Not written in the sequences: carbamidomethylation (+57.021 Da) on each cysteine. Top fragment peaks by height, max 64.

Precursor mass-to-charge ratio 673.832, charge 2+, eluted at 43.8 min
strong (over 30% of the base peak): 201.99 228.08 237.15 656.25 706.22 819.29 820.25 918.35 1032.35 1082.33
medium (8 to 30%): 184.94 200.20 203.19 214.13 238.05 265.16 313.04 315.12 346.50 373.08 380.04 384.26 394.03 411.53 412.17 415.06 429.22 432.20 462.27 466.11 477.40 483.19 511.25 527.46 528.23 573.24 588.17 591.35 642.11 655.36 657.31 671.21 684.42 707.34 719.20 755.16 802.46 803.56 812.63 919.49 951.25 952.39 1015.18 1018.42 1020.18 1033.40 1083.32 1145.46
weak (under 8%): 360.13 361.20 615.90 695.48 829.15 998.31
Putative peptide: SNINVLDENSNK
Confidence: 99%
Calculated mass: 1345.6474 Da; Matched intensity: 49%; Bond coverage: 6 of 11; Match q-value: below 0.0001; Species: Filifactor alocis
Peaks accounted for: b2-NH3 (184.94), b2 (201.99), b3 (315.12), b4-NH3 (412.17), b4 (429.22), y4 (462.27), b5-NH3 (511.25), b5 (528.23), y10²⁺ or y5-H2O (573.24), y6 (706.22), y6 isotope (707.34), y7 (819.29), y7 isotope (820.25), y8 (918.35), y8 isotope (919.49), y9 (1032.35), y9 isotope (1033.40), y10 (1145.46)

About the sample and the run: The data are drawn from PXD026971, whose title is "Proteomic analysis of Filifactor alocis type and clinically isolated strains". The sample material stems from Filifactor alocis. The protease used was trypsin. MS2 spectra: HCD, acquired on Orbitrap Fusion. Fragments were measured at unit resolution, so match them within 0.5 m/z.